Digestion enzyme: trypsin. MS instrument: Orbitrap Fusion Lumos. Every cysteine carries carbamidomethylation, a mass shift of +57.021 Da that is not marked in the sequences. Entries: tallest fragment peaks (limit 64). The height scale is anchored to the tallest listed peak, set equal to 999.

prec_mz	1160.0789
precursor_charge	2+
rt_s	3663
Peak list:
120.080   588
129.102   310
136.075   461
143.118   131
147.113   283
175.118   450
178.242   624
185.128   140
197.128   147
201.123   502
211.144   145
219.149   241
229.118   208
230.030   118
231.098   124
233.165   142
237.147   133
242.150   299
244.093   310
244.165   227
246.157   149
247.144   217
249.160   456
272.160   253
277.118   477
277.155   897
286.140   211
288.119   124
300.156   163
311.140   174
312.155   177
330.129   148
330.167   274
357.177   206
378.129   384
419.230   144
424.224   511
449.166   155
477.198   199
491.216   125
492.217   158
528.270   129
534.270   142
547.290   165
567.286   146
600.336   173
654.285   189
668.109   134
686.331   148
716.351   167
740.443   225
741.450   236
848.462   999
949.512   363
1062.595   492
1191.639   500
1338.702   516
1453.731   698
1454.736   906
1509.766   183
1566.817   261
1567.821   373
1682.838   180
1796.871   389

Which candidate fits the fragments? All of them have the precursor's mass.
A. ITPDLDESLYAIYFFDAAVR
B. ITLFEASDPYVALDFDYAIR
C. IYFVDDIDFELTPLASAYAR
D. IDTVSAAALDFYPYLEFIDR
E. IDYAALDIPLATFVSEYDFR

Answer: C
Matched b and y ions per candidate: 1 for A, 2 for B, 13 for C, 3 for D and 2 for E.

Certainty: very high
Interpreted peaks:
120.080 immonium F
136.075 immonium Y
175.118 y1
185.128 internal LA
201.123 internal DI-CO
211.144 internal PL
219.149 internal FV-CO
229.118 internal DI
246.157 y2
247.144 internal FV
249.160 a2
272.160 internal LAS
277.118 internal FE
277.155 b2
311.140 internal YF
330.129 internal VDD
424.224 b3
477.198 internal FVDD
491.216 internal DIDF
567.286 y5
848.462 y8
949.512 y9
1062.595 y10
1191.639 y11
1338.702 y12
1453.731 y13
1454.736 y13 isotope
1566.817 y14
1567.821 y14 isotope
1796.871 y16